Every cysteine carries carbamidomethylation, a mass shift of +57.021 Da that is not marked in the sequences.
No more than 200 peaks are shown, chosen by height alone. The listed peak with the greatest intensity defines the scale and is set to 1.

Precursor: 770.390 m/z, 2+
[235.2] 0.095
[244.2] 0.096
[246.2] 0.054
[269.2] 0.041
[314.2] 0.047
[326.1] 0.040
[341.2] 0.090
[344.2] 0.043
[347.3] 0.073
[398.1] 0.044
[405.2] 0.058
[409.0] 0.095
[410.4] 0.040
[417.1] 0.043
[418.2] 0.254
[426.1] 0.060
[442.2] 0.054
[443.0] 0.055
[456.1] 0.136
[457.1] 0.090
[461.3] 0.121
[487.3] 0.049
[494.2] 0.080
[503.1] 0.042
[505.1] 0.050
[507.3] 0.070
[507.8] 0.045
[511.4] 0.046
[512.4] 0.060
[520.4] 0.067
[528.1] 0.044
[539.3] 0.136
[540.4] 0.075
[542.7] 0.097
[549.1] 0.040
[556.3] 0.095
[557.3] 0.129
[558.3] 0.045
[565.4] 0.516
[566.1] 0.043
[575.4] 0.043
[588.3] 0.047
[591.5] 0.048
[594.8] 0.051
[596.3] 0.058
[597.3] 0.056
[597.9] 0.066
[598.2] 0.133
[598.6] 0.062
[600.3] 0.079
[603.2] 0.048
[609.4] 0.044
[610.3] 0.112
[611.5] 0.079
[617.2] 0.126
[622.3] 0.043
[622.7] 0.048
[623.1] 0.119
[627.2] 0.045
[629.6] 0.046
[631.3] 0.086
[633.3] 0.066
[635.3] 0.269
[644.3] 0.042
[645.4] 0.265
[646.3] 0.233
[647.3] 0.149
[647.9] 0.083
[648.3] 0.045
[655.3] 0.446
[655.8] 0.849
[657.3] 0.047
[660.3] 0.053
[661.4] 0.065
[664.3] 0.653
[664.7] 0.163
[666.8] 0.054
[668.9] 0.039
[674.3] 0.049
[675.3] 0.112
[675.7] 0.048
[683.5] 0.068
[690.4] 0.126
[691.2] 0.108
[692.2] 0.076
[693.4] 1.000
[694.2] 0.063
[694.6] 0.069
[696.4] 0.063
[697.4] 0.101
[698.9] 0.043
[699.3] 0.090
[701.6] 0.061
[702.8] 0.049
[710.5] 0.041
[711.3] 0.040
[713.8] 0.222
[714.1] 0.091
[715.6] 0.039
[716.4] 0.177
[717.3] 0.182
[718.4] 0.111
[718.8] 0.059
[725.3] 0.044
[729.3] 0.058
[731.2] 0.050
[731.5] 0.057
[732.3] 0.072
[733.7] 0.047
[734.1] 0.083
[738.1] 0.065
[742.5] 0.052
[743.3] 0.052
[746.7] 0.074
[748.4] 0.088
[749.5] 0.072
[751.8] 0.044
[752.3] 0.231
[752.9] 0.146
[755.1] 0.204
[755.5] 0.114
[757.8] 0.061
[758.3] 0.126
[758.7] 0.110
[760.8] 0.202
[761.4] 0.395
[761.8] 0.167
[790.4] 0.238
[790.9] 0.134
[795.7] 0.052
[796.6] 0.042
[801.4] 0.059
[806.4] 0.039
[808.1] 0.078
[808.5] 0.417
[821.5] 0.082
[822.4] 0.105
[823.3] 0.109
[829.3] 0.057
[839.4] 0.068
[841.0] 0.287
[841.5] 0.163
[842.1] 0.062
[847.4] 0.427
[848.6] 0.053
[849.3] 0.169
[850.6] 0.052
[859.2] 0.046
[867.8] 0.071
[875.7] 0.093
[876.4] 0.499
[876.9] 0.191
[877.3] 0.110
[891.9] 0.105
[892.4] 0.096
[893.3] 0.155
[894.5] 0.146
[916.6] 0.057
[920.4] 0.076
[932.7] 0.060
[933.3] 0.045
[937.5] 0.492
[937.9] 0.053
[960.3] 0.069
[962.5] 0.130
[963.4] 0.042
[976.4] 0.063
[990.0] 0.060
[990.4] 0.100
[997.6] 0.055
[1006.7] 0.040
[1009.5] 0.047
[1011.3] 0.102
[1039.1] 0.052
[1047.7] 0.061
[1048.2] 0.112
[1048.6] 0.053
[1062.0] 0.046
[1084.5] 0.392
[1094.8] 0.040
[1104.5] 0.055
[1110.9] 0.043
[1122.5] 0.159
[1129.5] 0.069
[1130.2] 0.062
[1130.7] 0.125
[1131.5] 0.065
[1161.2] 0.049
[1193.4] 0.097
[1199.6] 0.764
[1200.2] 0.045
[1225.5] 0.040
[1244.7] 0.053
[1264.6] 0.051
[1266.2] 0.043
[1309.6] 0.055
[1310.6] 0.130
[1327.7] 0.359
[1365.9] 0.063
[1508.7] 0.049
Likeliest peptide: LVQDFEDKFATAR, probability 0.99
PTMs: none
Calculated monoisotopic mass: 1538.7729 Da
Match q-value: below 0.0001
Source protein: Large ribosomal subunit protein uL4c (AB1Y20_008001, A0AB34IV52)
Position in protein: 156-168
Explained peaks:
246.2  y2
347.3  y3
418.2  y4
565.4  y5
693.4  y6
808.5  y7
937.5  y8
1084.5  y9
1199.6  y10
1327.7  y11
664.3  y11++
341.2  b3
456.1  b4
603.2  b5
732.3  b6
847.4  b7
1122.5  b9
790.4  y7-H2O
1309.6  y11-H2O
1310.6  y11-NH3
655.3  y11-H2O++
1104.5  b9-H2O
575.4  a5
761.4  p-H2O++

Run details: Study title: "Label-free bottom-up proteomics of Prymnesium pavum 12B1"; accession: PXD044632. Origin (species): Prymnesium parvum. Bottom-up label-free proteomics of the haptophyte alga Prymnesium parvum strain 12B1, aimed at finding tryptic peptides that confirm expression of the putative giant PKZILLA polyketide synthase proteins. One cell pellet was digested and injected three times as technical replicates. Experimental condition: strain: 12B1; material: lyophilized cell pellet; extract: tryptic peptides (urea/SDS lysate). Enzymatic digestion was performed using trypsin. MS instrument: Orbitrap Fusion | fragmentation: CID. Fragments were measured at unit resolution, so match them within 0.5 m/z.